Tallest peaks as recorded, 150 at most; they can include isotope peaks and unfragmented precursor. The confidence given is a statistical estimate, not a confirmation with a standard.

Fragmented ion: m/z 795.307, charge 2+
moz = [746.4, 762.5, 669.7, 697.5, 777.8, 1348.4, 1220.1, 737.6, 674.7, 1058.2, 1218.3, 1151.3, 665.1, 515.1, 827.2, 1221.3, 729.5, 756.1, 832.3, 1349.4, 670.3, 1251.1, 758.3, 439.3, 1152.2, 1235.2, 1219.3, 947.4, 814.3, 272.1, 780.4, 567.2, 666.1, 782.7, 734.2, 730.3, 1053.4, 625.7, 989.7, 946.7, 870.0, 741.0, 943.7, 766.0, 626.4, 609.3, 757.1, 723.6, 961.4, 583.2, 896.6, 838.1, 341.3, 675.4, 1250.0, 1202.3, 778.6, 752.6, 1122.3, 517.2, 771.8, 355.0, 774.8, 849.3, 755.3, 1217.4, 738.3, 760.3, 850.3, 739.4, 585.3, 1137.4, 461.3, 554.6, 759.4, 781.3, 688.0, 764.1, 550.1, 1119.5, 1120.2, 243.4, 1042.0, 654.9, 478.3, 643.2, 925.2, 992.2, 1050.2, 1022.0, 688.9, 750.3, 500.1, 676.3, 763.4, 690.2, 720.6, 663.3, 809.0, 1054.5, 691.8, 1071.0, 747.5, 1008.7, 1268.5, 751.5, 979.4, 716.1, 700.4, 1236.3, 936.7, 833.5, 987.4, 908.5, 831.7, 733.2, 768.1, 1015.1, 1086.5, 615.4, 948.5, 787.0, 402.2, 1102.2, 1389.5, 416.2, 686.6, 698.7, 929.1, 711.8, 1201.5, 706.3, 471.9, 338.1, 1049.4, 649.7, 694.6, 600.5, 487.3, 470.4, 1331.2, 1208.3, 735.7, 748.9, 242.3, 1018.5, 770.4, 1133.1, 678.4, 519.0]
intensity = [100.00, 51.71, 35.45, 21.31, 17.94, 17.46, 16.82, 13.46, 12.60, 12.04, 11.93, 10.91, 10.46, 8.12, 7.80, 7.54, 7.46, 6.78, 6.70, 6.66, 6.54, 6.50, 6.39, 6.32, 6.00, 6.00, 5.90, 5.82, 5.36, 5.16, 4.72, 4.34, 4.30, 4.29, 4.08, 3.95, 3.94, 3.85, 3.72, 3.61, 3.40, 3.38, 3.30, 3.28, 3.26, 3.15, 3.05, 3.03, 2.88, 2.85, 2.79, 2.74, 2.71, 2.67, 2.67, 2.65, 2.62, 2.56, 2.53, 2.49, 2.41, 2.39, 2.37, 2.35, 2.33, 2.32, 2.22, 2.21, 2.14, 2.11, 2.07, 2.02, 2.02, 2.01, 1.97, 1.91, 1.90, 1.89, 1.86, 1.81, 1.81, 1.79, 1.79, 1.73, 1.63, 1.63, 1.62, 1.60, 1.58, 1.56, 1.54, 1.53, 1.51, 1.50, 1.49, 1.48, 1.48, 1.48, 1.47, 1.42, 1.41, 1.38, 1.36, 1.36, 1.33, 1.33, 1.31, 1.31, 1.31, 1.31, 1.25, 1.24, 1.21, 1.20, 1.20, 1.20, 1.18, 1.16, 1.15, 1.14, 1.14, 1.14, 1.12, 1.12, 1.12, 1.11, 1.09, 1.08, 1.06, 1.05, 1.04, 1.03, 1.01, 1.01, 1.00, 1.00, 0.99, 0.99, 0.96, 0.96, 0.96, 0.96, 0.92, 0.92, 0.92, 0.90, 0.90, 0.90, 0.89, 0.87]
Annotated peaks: 272.1 = y_2 +PR, 439.3 = y_3 +S[Phospho], 665.1 = y_5 +PE, 832.3 = y_6 +S[Phospho], 947.4 = y_7 +D, 1235.2 = y_9 +C[Carbamidomethyl]Q, 1348.4 = y_10 +L, 674.7 = y_10++, 515.1 = b_4, 758.3 = b_6 +QD, 1151.3 = b_9 +S[Phospho]PE, 341.3 = y_3-H3PO4, 567.2 = y_5-H3PO4, 734.2 = y_6-H3PO4, 814.3 = y_6-H2O, 849.3 = y_7-H3PO4, 1058.2 = y_8-NH3, 1137.4 = y_9-H3PO4, 1217.4 = y_9-H2O, 1218.3 = y_9-NH3, 626.4 = b_5-NH3, 827.2 = b_7-H3PO4, 1053.4 = b_9-H3PO4, 746.4 = prec-H3PO4++, 666.1 = y_5 13C, 759.4 = b_6 13C, 833.5 = y_6 13C, 948.5 = y_7 13C, 1054.5 = b_9-H3PO4 13C, 1152.2 = b_9 13C, 1219.3 = y_9-NH3 13C, 1236.3 = y_9 13C, 1349.4 = y_10 13C
Likeliest peptide: IQLC[Carbamidomethyl]QDS[Phospho]PES[Phospho]PR
Chance of being right: 0.99
Modified residues: carbamidomethylation on C4, phosphorylation on S7 and phosphorylation on S10
Molecular formula: C58H98N18O28P2S
Calculated mass: 1588.5994 Da
Share of listed intensity explained: 43%
Cleavages seen: 8 of 11
From protein: BTB/POZ domain-containing protein 18 (Btbd18, A0A0A6YY25)
Location: 408-419
Protein's organism: Mus musculus
Order not fixed by the main ion series: I1-Q2, P8-E9, P11-R12

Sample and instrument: The analysed material came from Mus musculus. Recorded for this sample: run type: fraction series; material: testis; extract: phosphopeptides, SCX-IMAC enrichment; fraction: 2. Proteins were proteolysed with trypsin. Spectra were recorded on LTQ Orbitrap using CID fragmentation. Expect fragment mass errors of up to 0.5 m/z.